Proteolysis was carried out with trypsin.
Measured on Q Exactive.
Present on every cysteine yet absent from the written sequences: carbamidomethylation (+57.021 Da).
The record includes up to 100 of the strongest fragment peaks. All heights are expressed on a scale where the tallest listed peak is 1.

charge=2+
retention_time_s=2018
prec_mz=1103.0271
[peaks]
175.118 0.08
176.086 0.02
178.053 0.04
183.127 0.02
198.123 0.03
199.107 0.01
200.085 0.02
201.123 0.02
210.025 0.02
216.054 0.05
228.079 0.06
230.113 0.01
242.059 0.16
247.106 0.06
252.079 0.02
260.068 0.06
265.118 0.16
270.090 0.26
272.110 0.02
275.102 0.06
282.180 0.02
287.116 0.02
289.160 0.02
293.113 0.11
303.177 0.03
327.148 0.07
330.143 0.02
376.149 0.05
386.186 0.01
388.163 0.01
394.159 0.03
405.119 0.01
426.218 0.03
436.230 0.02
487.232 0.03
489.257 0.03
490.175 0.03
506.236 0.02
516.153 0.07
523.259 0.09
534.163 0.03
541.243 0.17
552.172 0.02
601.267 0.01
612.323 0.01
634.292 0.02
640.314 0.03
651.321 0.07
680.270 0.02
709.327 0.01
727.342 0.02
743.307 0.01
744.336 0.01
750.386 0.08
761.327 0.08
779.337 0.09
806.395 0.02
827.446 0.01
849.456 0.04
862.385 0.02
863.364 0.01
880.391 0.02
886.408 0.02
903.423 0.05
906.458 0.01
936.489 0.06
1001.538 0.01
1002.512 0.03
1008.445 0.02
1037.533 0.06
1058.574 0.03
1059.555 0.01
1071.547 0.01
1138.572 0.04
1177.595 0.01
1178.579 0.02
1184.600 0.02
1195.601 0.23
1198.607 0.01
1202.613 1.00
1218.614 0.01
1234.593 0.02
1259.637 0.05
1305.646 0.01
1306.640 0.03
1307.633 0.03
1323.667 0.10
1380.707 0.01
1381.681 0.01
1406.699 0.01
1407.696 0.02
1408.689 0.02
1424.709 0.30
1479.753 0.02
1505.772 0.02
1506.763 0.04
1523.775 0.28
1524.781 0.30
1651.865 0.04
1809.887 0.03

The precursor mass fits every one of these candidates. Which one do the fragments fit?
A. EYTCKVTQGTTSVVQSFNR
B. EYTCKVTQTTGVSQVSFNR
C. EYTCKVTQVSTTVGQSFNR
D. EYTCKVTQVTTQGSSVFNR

Answer: A, EYTCKVTQGTTSVVQSFNR.

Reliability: near certain
Labelled peaks:
* 1524.781 = y14 13C
* 1424.709 = y13
* 1523.775 = y14
* 1195.601 = y11
* 265.118 = a2
* 293.113 = b2
* 1323.667 = y12
* 523.259 = y4
* 175.118 = y1
* 750.386 = y6
* 651.321 = y5
* 936.489 = y8
* 1037.533 = y9
* 275.102 = b2-H2O
* 376.149 = b3-H2O
* 1138.572 = y10
* 849.456 = y7
* 1506.763 = y14-NH3
* 1651.865 = y15
* 1307.633 = y12-NH3 13C
* 394.159 = b3
* 1306.640 = y12-NH3
* 1505.772 = y14-H2O
* 634.292 = y5-NH3
* 436.230 = y3
* 1408.689 = y13-NH3 13C
* 1407.696 = y13-NH3
* 289.160 = y2
* 506.236 = y4-NH3
* 1178.579 = y11-NH3
* 1305.646 = y12-H2O
* 1406.699 = y13-H2O
* 1177.595 = y11-H2O
* 906.458 = y16++